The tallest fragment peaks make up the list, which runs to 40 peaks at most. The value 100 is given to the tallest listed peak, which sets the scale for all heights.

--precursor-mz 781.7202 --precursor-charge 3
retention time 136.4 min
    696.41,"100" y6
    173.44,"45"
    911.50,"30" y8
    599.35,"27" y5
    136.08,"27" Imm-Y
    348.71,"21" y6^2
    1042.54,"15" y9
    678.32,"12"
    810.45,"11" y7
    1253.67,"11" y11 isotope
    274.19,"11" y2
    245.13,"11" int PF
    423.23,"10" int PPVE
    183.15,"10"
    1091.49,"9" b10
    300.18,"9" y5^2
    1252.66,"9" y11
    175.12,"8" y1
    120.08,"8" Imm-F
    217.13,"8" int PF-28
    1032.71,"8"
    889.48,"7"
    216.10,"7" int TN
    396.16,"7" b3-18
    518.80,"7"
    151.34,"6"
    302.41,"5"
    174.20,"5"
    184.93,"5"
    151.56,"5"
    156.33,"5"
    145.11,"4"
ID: YSYPFFGSAAPIMTNPPVEVR
Probability correct: 0.90
PTMs: none
Calculated mass: 2342.1405 Da
Matched intensity: 73%
Protein's organism: Mus musculus
Neutral mass: 2342.139 Da

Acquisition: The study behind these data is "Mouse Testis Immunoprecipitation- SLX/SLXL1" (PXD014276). The sample derives from Mus musculus. The proteins underwent trypsin digestion. Fragment ions were generated by HCD.